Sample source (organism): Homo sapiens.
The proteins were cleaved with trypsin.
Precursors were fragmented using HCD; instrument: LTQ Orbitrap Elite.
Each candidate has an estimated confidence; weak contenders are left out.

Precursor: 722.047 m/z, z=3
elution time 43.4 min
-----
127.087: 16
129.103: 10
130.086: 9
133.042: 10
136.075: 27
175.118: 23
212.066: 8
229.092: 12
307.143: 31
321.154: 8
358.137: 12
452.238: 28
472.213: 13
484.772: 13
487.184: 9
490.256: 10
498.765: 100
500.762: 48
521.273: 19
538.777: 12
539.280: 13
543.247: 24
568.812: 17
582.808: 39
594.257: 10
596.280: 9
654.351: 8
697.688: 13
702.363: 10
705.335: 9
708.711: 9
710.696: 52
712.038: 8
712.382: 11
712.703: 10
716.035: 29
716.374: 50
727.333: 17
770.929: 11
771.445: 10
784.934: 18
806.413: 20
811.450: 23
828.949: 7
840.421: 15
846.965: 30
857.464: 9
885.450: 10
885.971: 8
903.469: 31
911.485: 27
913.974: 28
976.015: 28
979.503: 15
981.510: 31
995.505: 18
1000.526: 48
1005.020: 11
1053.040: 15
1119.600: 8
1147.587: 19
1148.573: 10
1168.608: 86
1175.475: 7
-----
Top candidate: [+57.0215]-REEAPSLRPAPPPISGGGYR [85%]
Mods: carbamidomethylation on the N-terminus
Monoisotopic mass: 2163.1185 Da
Intensity explained: 67%
Backbone bonds with an ion: 13 of 19
Organism: Homo sapiens
Measured neutral mass: 2163.119 Da
Residues whose order the peaks leave open: P5-S6, P9-A10, P13-I14, S15-G18
Annotated peaks:
498.77  b8^2
1168.61  y12
716.37  p-NH3^3
500.76  y10^2
1000.53  y10
582.81  b10^2
903.47  y9
846.97  y17^2
716.04  p-H2O^3
452.24  y9^2
976.02  y19^2
913.97  b18^2
911.49  y18^2
136.08  imm Y
543.25  b4
811.45  y16^2
175.12  y1
806.41  y8
1147.59  b10-NH3
995.51  b19^2
784.93  b14^2
727.33  b6
979.50  b8-NH3
840.42  b7
539.28  b9-NH3^2 iso1
472.21  b3
538.78  b9-NH3^2
885.45  y9-H2O
490.26  b8-NH3^2
596.28  y6
321.15  y2-NH3
654.35  y13-NH3^2